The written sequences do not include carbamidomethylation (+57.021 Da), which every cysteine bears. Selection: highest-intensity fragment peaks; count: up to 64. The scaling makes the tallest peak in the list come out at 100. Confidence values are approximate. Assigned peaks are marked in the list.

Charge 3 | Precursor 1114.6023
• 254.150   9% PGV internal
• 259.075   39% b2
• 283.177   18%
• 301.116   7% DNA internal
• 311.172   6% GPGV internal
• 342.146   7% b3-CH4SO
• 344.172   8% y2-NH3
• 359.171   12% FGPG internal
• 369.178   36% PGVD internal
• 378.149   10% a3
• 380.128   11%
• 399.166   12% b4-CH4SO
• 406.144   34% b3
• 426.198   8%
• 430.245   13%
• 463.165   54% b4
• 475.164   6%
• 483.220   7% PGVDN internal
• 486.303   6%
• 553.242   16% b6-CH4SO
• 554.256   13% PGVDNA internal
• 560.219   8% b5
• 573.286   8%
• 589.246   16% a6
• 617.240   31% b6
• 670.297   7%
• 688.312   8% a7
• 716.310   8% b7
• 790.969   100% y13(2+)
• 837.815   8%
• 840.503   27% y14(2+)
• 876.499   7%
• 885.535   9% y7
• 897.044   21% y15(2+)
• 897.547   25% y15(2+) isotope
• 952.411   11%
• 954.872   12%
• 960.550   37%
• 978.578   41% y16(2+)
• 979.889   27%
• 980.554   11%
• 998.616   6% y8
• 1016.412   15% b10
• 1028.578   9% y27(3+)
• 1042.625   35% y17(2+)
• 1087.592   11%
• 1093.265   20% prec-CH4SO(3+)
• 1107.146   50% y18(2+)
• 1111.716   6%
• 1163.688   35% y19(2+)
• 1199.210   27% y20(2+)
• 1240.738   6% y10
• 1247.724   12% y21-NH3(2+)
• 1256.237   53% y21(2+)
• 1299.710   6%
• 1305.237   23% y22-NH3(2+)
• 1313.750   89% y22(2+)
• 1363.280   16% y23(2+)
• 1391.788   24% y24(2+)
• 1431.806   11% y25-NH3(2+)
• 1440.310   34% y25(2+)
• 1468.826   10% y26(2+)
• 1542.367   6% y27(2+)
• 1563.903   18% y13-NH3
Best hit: [Gln->pyro-Glu]-QM[Oxidation]FGPGVDNAIEKYLVPSRELLAVLQLWR
ID confidence: very strong, 99%
Modified residues: cyclisation to pyroglutamate on the N-terminus and oxidation on M2 | Elemental formula: C154H241N39O42S | Calculated mass: 3340.7642 Da | Intensity explained: 83% | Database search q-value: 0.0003 | Neutral mass: 3340.785 Da | Residues whose order the peaks leave open: Q1-M2, P17-R19, E20-L21, A23-R29

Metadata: Sample species: Nitrospira moscoviensis. Conditions of this sample: strain: M-1; genome: NZ_CP011801.1; material: cells; medium: NOB mineral salts medium with nitrite; setting: membrane bioreactor, steady state; extract: membrane protein fraction (DDM solubilised). Digestion protease: trypsin. Acquisition instrument: Q Exactive.